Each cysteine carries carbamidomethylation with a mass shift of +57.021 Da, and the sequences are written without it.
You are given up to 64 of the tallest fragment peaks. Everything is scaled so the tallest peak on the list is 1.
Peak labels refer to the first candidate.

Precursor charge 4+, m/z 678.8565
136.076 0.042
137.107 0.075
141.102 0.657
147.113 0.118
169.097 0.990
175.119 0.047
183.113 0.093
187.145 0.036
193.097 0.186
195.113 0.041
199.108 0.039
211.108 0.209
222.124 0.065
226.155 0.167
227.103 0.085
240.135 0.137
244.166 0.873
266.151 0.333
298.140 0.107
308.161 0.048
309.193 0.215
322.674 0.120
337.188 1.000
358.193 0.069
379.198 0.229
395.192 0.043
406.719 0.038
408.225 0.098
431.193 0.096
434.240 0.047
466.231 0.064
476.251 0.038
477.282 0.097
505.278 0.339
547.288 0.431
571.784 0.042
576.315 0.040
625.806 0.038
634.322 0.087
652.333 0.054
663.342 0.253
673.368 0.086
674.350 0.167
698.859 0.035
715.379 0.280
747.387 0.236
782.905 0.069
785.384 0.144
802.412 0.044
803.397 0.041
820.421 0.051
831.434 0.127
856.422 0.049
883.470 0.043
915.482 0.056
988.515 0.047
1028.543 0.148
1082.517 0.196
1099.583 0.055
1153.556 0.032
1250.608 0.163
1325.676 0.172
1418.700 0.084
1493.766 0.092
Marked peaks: 147.113 -> y1 +K; 244.166 -> y2 +P; 674.350 -> y6; 803.397 -> y7 +E; 1028.543 -> y9 +PK; 1099.583 -> y10 +A; 1325.676 -> y12 +PE; 663.342 -> y12++; 698.859 -> y13++ +A; 1493.766 -> y14 +P; 747.387 -> y14++; 782.905 -> y15++ +A; 831.434 -> y16++ +P; 915.482 -> y18++ +PA; 211.108 -> b2 +[Acetyl]-PA; 308.161 -> b3 +P; 379.198 -> b4 +A; 476.251 -> b5 +P; 547.288 -> b6 +A; 715.379 -> b8 +PA; 883.470 -> b10 +PA; 226.155 -> y2-H2O; 785.384 -> y7-H2O; 193.097 -> b2-H2O; 183.113 -> a2; 141.102 -> internal AP-CO; 169.097 -> internal AP; 199.108 -> internal PE-CO; 227.103 -> internal PE; 240.135 -> internal APA; 266.151 -> internal PAP; 298.140 -> internal APE; 337.188 -> internal APAP; 395.192 -> internal PAPE; 431.193 -> internal PAFD; 434.240 -> internal PAPAP; 466.231 -> internal PAPEA; 505.278 -> internal PAPAPA; 652.333 -> internal PEAPKE
Potential peptides:
- [Acetyl]-PAPAPAPAPAPAPAPAPEAPKEPAFDPK | 99%
PTMs: acetylation on the N-terminus
Precursor mass error: +0.4 ppm
Bond coverage: 18 of 27
From protein: Myosin light chain 4 (MYL4, P12829)
Organism: Homo sapiens
Residues the ladder does not order: P1-A2, P7-A8, P9-A10, P11-A12, P17-E18, P20-K21, P23-D26

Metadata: The specimen is from Homo sapiens. Conditions of this sample: clinical group: histologically normal; time: fetal; material: heart; extract: SDS-PAGE gel protein fractionation; method: gel fractionation, LTQ Orbitrap Velos; fraction: 20. The peptides result from digestion with trypsin. Which fragmentation method? HCD.